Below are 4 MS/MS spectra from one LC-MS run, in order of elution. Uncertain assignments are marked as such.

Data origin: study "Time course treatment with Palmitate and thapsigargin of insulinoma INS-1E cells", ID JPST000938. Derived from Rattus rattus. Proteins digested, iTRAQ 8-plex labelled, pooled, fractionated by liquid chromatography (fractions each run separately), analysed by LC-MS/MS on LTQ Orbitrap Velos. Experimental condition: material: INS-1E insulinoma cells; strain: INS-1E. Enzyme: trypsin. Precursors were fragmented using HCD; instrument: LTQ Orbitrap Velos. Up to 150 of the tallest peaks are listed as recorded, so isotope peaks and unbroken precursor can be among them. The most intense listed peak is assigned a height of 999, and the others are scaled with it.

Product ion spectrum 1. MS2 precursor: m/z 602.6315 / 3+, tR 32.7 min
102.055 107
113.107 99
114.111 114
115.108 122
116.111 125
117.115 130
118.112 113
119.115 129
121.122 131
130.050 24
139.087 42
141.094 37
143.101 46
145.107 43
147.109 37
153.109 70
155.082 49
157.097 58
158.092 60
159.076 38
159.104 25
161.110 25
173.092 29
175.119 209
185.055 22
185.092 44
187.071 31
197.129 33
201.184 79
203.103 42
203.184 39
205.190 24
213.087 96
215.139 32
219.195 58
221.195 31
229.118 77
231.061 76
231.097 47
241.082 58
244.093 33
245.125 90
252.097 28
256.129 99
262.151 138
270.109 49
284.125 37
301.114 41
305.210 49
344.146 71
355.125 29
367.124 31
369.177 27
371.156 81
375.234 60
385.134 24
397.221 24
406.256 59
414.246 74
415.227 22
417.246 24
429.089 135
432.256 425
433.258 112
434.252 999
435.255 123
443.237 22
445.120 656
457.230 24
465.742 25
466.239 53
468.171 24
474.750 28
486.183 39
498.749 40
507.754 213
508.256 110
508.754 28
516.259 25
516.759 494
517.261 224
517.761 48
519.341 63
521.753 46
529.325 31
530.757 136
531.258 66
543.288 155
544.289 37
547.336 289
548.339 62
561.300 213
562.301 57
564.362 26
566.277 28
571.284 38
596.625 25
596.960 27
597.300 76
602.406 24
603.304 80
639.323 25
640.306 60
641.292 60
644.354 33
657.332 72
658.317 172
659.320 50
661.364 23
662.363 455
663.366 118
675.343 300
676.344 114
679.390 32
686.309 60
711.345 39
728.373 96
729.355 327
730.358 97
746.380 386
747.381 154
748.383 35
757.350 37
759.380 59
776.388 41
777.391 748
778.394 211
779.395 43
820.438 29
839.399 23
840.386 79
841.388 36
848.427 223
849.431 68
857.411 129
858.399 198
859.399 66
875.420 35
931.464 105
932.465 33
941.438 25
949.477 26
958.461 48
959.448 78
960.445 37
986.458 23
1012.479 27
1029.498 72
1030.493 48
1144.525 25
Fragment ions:
* 175.119 = y1+ +R
* 262.151 = y2+ +S
* 375.234 = y3+ +L
* 432.256 = y4+ +G
* 561.300 = y5+ +E
* 675.343 = y6+ +N
* 746.380 = y7+ +A
* 875.420 = y8+ +E
* 958.461 = y9+ +T[-18.0106]
* 1029.498 = y10+ +A
* 1144.525 = y11+ +D
* 434.252 = b1+ +[+304.2054]-E
* 547.336 = b2+ +L
* 662.363 = b3+ +D
* 777.391 = b4+ +D
* 848.427 = b5+ +A
* 931.464 = b6+ +T[-18.0106]
* 158.092 = y1-NH3+
* 245.125 = y2-NH3+
* 414.246 = y4-H2O+
* 415.227 = y4-NH3+
* 543.288 = y5-H2O+
* 657.332 = y6-H2O+
* 658.317 = y6-NH3+
* 728.373 = y7-H2O+
* 729.355 = y7-NH3+
* 857.411 = y8-H2O+
* 858.399 = y8-NH3+
* 941.438 = y9-NH3+
* 1012.479 = y10-NH3+
* 529.325 = b2-H2O+
* 644.354 = b3-H2O+
* 759.380 = b4-H2O+
* 406.256 = a1+
* 519.341 = a2+
* 820.438 = a5+
* 596.625 = precursor-H2O+++
* 155.082 = internal AT[-18.0106]
* 159.076 = internal DA-CO
* 185.092 = internal T[-18.0106]E-CO
* 187.071 = internal DA
* 213.087 = internal T[-18.0106]E
* 229.118 = internal LD
* 231.061 = internal DD
* 244.093 = internal NE
* 252.097 = internal DAT[-18.0106]-H2O
* 270.109 = internal DAT[-18.0106]
* 284.125 = internal AT[-18.0106]E
* 301.114 = internal NEG
* 344.146 = internal LDD
* 385.134 = internal DDAT[-18.0106]
* 102.055 = imm(E)
* 305.210 = whole tag
* 113.107 = reporter ion
* 114.111 = reporter ion
* 115.108 = reporter ion
* 116.111 = reporter ion
* 117.115 = reporter ion
* 118.112 = reporter ion
* 119.115 = reporter ion
* 121.122 = reporter ion
* 433.258 = y4+ 13C
* 435.255 = b1+ 13C
* 544.289 = y5-H2O+ 13C
* 548.339 = b2+ 13C
* 562.301 = y5+ 13C
* 596.960 = precursor-H2O+++ 13C
* 659.320 = y6-NH3+ 13C
* 663.366 = b3+ 13C
* 676.344 = y6+ 13C
* 730.358 = y7-NH3+ 13C
* 747.381 = y7+ 13C
* 748.383 = y7+ 13C2
* 778.394 = b4+ 13C
* 779.395 = b4+ 13C2
* 849.431 = b5+ 13C
* 859.399 = y8-NH3+ 13C
* 932.465 = b6+ 13C
* 1030.493 = y10+ 13C
Match: [+304.2054]-ELDDAT[-18.0106]EANEGLSR
Posterior probability: 60%
Runners-up: [+304.2054]-ELDDATE[-18.0106]ANEGLSR (confidence 30%)
Neutral mass: 1804.873 Da

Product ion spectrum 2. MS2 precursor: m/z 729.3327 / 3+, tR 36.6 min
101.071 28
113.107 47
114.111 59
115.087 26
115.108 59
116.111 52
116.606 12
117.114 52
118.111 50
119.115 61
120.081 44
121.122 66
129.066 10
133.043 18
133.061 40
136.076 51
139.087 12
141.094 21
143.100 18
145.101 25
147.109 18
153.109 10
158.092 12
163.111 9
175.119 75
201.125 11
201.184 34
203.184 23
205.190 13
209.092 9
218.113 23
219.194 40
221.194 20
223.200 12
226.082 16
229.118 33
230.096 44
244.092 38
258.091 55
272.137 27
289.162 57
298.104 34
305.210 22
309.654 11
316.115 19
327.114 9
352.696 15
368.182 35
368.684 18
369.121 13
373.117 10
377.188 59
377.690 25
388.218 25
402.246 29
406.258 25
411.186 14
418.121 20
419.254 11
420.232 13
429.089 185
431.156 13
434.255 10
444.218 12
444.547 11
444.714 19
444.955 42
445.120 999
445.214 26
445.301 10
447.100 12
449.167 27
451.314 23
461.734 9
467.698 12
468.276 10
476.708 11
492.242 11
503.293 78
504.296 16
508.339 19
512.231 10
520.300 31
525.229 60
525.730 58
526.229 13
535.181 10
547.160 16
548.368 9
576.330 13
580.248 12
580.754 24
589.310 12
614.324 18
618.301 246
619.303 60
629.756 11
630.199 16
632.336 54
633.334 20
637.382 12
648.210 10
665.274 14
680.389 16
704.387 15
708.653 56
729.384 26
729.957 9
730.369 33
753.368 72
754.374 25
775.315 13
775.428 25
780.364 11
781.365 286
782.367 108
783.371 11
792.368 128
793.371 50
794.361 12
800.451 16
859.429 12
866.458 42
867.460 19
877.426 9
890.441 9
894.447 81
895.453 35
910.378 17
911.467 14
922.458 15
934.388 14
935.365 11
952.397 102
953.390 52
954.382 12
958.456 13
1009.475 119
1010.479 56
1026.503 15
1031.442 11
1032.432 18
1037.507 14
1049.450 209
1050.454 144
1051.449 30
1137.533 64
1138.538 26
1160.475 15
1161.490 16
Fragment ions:
* 175.119 = y1+ +R
* 289.162 = y2+ +N
* 402.246 = y3+ +I
* 632.336 = y5+ +ET
* 792.368 = y6+ +C[+57.0215]
* 952.397 = y7+ +C[+57.0215]
* 476.708 = y7++
* 1049.450 = y8+ +P
* 525.229 = y8++
* 406.258 = b1+ +[+304.2054]-T
* 618.301 = b3+ +D[-18.0106]D
* 781.365 = b4+ +Y
* 894.447 = b5+ +L
* 1009.475 = b6+ +D
* 1137.533 = b7+ +Q
* 158.092 = y1-NH3+
* 272.137 = y2-NH3+
* 614.324 = y5-H2O+
* 934.388 = y7-H2O+
* 935.365 = y7-NH3+
* 467.698 = y7-H2O++
* 1031.442 = y8-H2O+
* 1032.432 = y8-NH3+
* 1160.475 = y9-NH3+
* 580.248 = y9-H2O++
* 753.368 = a4+
* 866.458 = a5+
* 201.125 = internal LD-CO
* 229.118 = internal LD
* 230.096 = internal PC[+57.0215]-CO
* 244.092 = internal DQ
* 258.091 = internal PC[+57.0215]
* 418.121 = internal PC[+57.0215]C[+57.0215]
* 547.160 = internal PC[+57.0215]C[+57.0215]E
* 648.210 = internal PC[+57.0215]C[+57.0215]ET
* 101.071 = imm(Q)
* 133.043 = imm(C(cam))
* 136.076 = imm(Y)
* 305.210 = whole tag
* 113.107 = reporter ion
* 114.111 = reporter ion
* 115.108 = reporter ion
* 116.111 = reporter ion
* 117.114 = reporter ion
* 118.111 = reporter ion
* 119.115 = reporter ion
* 121.122 = reporter ion
* 525.730 = y8++ 13C
* 526.229 = y8++ 13C2
* 619.303 = b3+ 13C
* 633.334 = y5+ 13C
* 754.374 = a4+ 13C
* 782.367 = b4+ 13C
* 783.371 = b4+ 13C2
* 793.371 = y6+ 13C
* 794.361 = y6+ 13C2
* 867.460 = a5+ 13C
* 895.453 = b5+ 13C
* 953.390 = y7+ 13C
* 954.382 = y7+ 13C2
* 1010.479 = b6+ 13C
* 1050.454 = y8+ 13C
* 1051.449 = y8+ 13C2
* 1138.538 = b7+ 13C
* 1161.490 = y9-NH3+ 13C
Match: [+304.2054]-TD[-18.0106]DYLDQPC[+57.0215]C[+57.0215]ETINR
Posterior probability: 40%
Runners-up: [+304.2054]-TDD[-18.0106]YLDQPC[+57.0215]C[+57.0215]ETINR (confidence 40%)
Neutral mass: 2184.976 Da

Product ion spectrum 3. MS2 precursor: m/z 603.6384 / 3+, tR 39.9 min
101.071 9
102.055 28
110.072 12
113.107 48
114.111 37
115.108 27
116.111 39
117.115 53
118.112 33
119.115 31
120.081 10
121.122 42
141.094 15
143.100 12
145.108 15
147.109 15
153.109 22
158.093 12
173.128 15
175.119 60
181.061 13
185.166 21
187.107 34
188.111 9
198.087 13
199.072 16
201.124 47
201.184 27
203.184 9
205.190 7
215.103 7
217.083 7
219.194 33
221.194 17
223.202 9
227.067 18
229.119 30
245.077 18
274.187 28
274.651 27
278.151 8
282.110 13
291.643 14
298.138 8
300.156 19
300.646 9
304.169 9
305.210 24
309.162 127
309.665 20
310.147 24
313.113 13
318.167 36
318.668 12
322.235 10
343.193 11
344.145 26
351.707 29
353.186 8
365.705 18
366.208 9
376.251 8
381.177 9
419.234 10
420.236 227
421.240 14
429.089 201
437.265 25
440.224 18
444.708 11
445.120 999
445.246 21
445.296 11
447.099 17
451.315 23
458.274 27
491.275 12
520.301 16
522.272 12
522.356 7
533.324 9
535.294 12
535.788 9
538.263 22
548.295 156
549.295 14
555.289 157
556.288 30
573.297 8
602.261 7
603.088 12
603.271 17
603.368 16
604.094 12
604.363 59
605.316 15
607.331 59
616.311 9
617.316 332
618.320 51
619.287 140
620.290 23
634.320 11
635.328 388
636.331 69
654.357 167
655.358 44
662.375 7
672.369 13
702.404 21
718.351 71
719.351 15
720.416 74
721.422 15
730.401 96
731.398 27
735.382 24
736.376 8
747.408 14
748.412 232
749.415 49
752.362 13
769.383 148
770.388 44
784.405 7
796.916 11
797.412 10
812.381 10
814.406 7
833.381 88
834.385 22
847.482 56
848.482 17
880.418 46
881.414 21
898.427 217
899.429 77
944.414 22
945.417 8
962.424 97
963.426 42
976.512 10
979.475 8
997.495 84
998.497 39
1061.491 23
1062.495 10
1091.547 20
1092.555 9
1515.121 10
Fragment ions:
* 175.119 = y1+ +R
* 274.187 = y2+ +V
* 522.272 = y4+ +TM[+15.9949]
* 619.287 = y5+ +D[-18.0106]
* 310.147 = y5++
* 718.351 = y6+ +V
* 833.381 = y7+ +D
* 962.424 = y8+ +E
* 1061.491 = y9+ +V
* 420.236 = b1+ +[+304.2054]-D
* 548.295 = b2+ +Q
* 635.328 = b3+ +S
* 748.412 = b4+ +L
* 847.482 = b5+ +V
* 1091.547 = b7+ +ED
* 158.093 = y1-NH3+
* 458.274 = y4-CH4SO+
* 555.289 = y5-CH4SO+
* 278.151 = y5-CH4SO++
* 654.357 = y6-CH4SO+
* 769.383 = y7-CH4SO+
* 898.427 = y8-CH4SO+
* 944.414 = y8-H2O+
* 997.495 = y9-CH4SO+
* 617.316 = b3-H2O+
* 730.401 = b4-H2O+
* 520.301 = a2+
* 607.331 = a3+
* 720.416 = a4+
* 173.128 = internal SL-CO
* 181.061 = internal D[-18.0106]T-H2O
* 187.107 = internal DV-CO
* 199.072 = internal D[-18.0106]T
* 201.124 = internal SL
* 215.103 = internal DV
* 217.083 = internal ED-CO
* 227.067 = internal ED-H2O
* 229.119 = internal VE
* 245.077 = internal ED
* 298.138 = internal VD[-18.0106]T
* 344.145 = internal VED
* 101.071 = imm(Q)
* 102.055 = imm(E)
* 305.210 = whole tag
* 113.107 = reporter ion
* 114.111 = reporter ion
* 115.108 = reporter ion
* 116.111 = reporter ion
* 117.115 = reporter ion
* 118.112 = reporter ion
* 119.115 = reporter ion
* 121.122 = reporter ion
* 188.111 = internal DV-CO 13C
* 421.240 = b1+ 13C
* 549.295 = b2+ 13C
* 556.288 = y5-CH4SO+ 13C
* 618.320 = b3-H2O+ 13C
* 620.290 = y5+ 13C
* 636.331 = b3+ 13C
* 655.358 = y6-CH4SO+ 13C
* 719.351 = y6+ 13C
* 721.422 = a4+ 13C
* 731.398 = b4-H2O+ 13C
* 749.415 = b4+ 13C
* 770.388 = y7-CH4SO+ 13C
* 834.385 = y7+ 13C
* 848.482 = b5+ 13C
* 899.429 = y8-CH4SO+ 13C
* 945.417 = y8-H2O+ 13C
* 963.426 = y8+ 13C
* 998.497 = y9-CH4SO+ 13C
* 1062.495 = y9+ 13C
* 1092.555 = b7+ 13C
Match: [+304.2054]-DQSLVEDVD[-18.0106]TM[+15.9949]VR
Posterior probability: 85%
Runners-up: [+304.2054]-DQSLVEDVDT[-18.0106]M[+15.9949]VR (confidence 5%)
PTMs: an iTRAQ 8-plex tag on the N-terminus, dehydration on D9 and oxidation on M11
Molecular formula: C68[13C]7H125N20[15N]O28S
Calculated monoisotopic mass: 1807.8929 Da
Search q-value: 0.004
Neutral mass: 1807.893 Da

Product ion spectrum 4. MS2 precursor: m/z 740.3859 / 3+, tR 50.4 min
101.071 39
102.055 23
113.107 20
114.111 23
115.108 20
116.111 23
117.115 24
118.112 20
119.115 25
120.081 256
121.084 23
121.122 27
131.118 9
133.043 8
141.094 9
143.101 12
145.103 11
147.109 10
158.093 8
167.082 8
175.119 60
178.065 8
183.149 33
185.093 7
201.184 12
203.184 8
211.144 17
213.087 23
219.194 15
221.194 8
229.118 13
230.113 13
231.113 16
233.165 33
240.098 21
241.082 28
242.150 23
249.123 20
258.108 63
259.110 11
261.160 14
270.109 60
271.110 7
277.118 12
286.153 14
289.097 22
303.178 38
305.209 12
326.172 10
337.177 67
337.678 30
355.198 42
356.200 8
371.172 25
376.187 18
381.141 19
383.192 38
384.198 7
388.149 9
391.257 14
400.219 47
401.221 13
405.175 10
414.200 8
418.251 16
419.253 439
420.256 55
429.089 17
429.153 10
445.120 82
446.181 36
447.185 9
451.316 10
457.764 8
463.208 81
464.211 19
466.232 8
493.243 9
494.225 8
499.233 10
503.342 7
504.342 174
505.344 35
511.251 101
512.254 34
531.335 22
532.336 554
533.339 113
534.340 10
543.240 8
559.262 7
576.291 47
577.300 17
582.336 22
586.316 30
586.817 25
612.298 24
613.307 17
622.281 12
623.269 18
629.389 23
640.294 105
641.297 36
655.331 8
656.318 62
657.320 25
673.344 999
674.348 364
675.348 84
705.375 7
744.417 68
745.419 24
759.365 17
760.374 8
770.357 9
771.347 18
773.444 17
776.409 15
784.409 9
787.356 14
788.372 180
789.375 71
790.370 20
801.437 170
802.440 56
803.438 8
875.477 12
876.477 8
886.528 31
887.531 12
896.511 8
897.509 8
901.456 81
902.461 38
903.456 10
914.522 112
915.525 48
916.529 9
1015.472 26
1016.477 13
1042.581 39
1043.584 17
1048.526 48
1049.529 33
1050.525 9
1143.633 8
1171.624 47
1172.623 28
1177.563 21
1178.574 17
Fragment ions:
* 175.119 = y1+ +R
* 303.178 = y2+ +Q
* 463.208 = y3+ +C[+57.0215]
* 576.291 = y4+ +L
* 673.344 = y5+ +P
* 337.177 = y5++
* 788.372 = y6+ +D
* 901.456 = y7+ +L
* 1048.526 = y8+ +F
* 1177.563 = y9+ +E
* 419.253 = b1+ +[+304.2054]-N
* 532.336 = b2+ +I
* 629.389 = b3+ +P
* 744.417 = b4+ +N[+0.9840]
* 801.437 = b5+ +G
* 914.522 = b6+ +L
* 1042.581 = b7+ +Q
* 1171.624 = b8+ +E
* 158.093 = y1-NH3+
* 286.153 = y2-NH3+
* 446.181 = y3-NH3+
* 559.262 = y4-NH3+
* 656.318 = y5-NH3+
* 770.357 = y6-H2O+
* 771.347 = y6-NH3+
* 787.356 = y13-NH3++
* 784.409 = b5-NH3+
* 896.511 = b6-H2O+
* 897.509 = b6-NH3+
* 391.257 = a1+
* 504.342 = a2+
* 773.444 = a5+
* 886.528 = a6+
* 1143.633 = a8+
* 183.149 = internal IP-CO
* 185.093 = internal PN[+0.9840]-CO
* 211.144 = internal IP
* 213.087 = internal PN[+0.9840]
* 229.118 = internal LD
* 230.113 = internal QE-CO
* 233.165 = internal FL-CO
* 240.098 = internal QE-H2O
* 242.150 = internal LQ
* 249.123 = internal EF-CO
* 258.108 = internal QE
* 259.110 = internal EF-H2O
* 261.160 = internal FL
* 270.109 = internal PN[+0.9840]G
* 277.118 = internal EF
* 289.097 = internal C[+57.0215]Q
* 326.172 = internal IPN[+0.9840]
* 371.172 = internal PLC[+57.0215]
* 376.187 = internal FLD
* 383.192 = internal IPN[+0.9840]G
* 405.175 = internal QEF
* 414.200 = internal N[+0.9840]GLQ
* 499.233 = internal PLC[+57.0215]Q
* 511.251 = internal PN[+0.9840]GLQ
* 640.294 = internal PN[+0.9840]GLQE
* 101.071 = imm(Q)
* 102.055 = imm(E)
* 133.043 = imm(C(cam))
* 305.209 = whole tag
* 113.107 = reporter ion
* 114.111 = reporter ion
* 115.108 = reporter ion
* 116.111 = reporter ion
* 117.115 = reporter ion
* 118.112 = reporter ion
* 119.115 = reporter ion
* 121.122 = reporter ion
* 271.110 = internal PN[+0.9840]G 13C
* 337.678 = y5++ 13C
* 384.198 = internal IPN[+0.9840]G 13C
* 420.256 = b1+ 13C
* 447.185 = y3-NH3+ 13C
* 464.211 = y3+ 13C
* 505.344 = a2+ 13C
* 512.254 = internal PN[+0.9840]GLQ 13C
* 533.339 = b2+ 13C
* 534.340 = b2+ 13C2
* 577.300 = y4+ 13C
* 641.297 = internal PN[+0.9840]GLQE 13C
* 657.320 = y5-NH3+ 13C
* 674.348 = y5+ 13C
* 675.348 = y5+ 13C2
* 745.419 = b4+ 13C
* 789.375 = y6+ 13C
* 790.370 = y6+ 13C2
* 802.440 = b5+ 13C
* 803.438 = b5+ 13C2
* 887.531 = a6+ 13C
* 902.461 = y7+ 13C
* 903.456 = y7+ 13C2
* 915.525 = b6+ 13C
* 916.529 = b6+ 13C2
* 1043.584 = b7+ 13C
* 1049.529 = y8+ 13C
* 1050.525 = y8+ 13C2
* 1172.623 = b8+ 13C
* 1178.574 = y9+ 13C
Match: [+304.2054]-NIPN[+0.9840]GLQEFLDPLC[+57.0215]QR
Posterior probability: 98%
PTMs: an iTRAQ 8-plex tag on the N-terminus, deamidation on N4 and carbamidomethylation on C14
Molecular formula: C90[13C]7H155N26[15N]O30S
Calculated monoisotopic mass: 2218.1359 Da
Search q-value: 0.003
Neutral mass: 2218.136 Da